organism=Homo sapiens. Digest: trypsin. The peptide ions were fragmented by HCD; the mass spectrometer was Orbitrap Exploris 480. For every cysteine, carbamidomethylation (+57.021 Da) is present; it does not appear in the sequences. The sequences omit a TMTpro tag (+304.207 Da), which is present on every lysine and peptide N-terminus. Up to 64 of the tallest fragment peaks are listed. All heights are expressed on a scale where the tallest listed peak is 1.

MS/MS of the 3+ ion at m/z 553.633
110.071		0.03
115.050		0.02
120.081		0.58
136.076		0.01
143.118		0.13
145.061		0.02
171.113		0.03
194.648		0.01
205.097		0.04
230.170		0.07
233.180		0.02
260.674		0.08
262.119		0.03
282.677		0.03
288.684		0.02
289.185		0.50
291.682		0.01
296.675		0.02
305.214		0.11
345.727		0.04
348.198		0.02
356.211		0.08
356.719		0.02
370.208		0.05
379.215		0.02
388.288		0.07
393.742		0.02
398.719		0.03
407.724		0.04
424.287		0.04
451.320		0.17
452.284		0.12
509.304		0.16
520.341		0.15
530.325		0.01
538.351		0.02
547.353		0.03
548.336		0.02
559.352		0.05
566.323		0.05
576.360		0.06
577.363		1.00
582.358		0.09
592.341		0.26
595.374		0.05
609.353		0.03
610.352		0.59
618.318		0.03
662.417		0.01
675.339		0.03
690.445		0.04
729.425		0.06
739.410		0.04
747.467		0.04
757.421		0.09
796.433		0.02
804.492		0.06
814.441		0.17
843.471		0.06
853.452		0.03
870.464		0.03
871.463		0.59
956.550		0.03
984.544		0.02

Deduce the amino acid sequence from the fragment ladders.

Precursor: m/z 553.633; charge: 3+; neutral mass: 1657.877 Da.

The y-ion series, read from the C-terminus, with a start of 19.018 (water plus a proton):
y1 451.320: +432.302 = K(+304.21)
y2 618.318: +166.998 = S(+79.97)
y3 675.339: +57.021 = G
Beyond the last y ion, up to the whole peptide (MH+): 983.55 = an open gap

Stepping through the b ions from the N-terminus, beginning from a proton (1.007):
b1 452.284: +451.277 = F with the terminal +304.21
b2 509.304: +57.020 = G
b3 610.352: +101.048 = T
b4 757.421: +147.069 = F
b5 814.441: +57.020 = G
b6 871.463: +57.022 = G
b7 984.544: +113.081 = L/I
From the final b ion to the whole peptide (MH+ minus water): 656.33 = an open gap

Calculated mass 1657.873 Da; matched peptide FGTFGGLGS(+79.97)K. The mass differences alone cannot distinguish L from I.

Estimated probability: 99%
Annotated peaks: 115.050: internal GG, 120.081: Imm-F, 143.118: internal GL-CO, 171.113: internal GL, 205.097: internal FG, 260.674: y2-H3PO4^2, 262.119: internal FGG, 289.185: y3-H3PO4^2, 305.214: tag ion, 345.727: y4-H3PO4^2, 424.287: a1, 451.320: y1, 452.284: b1, 509.304: b2, 520.341: y2-H3PO4, 577.363: y3-H3PO4, 582.358: a3, 592.341: b3-H2O, 610.352: b3, 618.318: y2, 675.339: y3, 690.445: y4-H3PO4, 729.425: a4, 739.410: b4-H2O, 747.467: y5-H3PO4, 757.421: b4, 796.433: b5-H2O, 804.492: y6-H3PO4, 814.441: b5, 843.471: a6, 853.452: b6-H2O, 871.463: b6, 956.550: a7, 984.544: b7